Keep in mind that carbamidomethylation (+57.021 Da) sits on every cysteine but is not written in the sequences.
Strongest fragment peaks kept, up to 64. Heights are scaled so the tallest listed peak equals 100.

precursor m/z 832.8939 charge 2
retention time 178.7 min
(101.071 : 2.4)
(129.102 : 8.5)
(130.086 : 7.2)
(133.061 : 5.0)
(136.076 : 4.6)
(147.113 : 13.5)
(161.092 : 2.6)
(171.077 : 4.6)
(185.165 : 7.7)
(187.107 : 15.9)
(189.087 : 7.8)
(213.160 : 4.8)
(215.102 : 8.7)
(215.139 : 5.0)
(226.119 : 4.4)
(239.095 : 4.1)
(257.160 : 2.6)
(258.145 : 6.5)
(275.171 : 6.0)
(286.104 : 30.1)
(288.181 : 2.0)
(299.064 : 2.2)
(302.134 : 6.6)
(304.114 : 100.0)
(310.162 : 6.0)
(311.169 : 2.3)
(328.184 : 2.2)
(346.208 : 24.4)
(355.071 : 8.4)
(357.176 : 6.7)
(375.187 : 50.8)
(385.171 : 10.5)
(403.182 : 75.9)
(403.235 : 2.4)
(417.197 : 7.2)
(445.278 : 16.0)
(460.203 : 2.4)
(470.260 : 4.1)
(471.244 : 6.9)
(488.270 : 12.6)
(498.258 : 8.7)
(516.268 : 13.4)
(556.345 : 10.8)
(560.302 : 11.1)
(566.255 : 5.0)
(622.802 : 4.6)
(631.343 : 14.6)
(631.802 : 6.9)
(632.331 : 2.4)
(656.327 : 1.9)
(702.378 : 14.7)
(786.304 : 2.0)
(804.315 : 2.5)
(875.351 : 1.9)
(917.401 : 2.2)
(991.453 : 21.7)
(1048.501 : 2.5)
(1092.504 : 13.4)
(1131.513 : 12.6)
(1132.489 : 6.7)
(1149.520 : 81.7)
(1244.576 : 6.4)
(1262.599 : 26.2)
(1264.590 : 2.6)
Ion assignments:
147.113  y1 +K
275.171  y2 +Q
346.208  y3 +A
445.278  y4 +V
560.302  y5 +D
631.343  y6 +A
702.378  y7 +A
991.453  y9 +CE
1092.504  y10 +T
1149.520  y11 +G
1262.599  y12 +I
631.802  y12²⁺
189.087  b2 +TS
304.114  b3 +D
403.182  b4 +V
516.268  b5 +I
129.102  y1-H2O
130.086  y1-NH3
257.160  y2-H2O
258.145  y2-NH3
1131.513  y11-H2O
1132.489  y11-NH3
566.255  y11-H2O²⁺
622.802  y12-H2O²⁺
171.077  b2-H2O
286.104  b3-H2O
385.171  b4-H2O
498.258  b5-H2O
656.327  b7-H2O
161.092  a2
375.187  a4
488.270  a5
185.165  int VI-CO
187.107  int DV-CO
213.160  int VI
215.102  int DV
302.134  int SDV
328.184  int DVI
357.176  int AADV
101.071  imm(Q)
Sequence: TSDVIGTCEAADVAQK
Conf.: firm
Precursor error: +0.6 ppm | Explained intensity: 87% | Bond coverage: 13 of 15 | Source protein: STE20-like serine/threonine-protein kinase (SLK, Q9H2G2) | Position in protein: 545-560 | Precursor neutral mass: 1663.773 Da | Order not fixed by the main ion series: T1-S2, C8-E9

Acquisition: The sample was sourced from Homo sapiens. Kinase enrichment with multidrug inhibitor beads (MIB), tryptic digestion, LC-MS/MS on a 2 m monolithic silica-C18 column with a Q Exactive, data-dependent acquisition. Experimental condition: extract: multidrug inhibitor bead kinase enrichment; method: 2 m monolithic silica-C18 column, Q Exactive. Fragmentation method: HCD.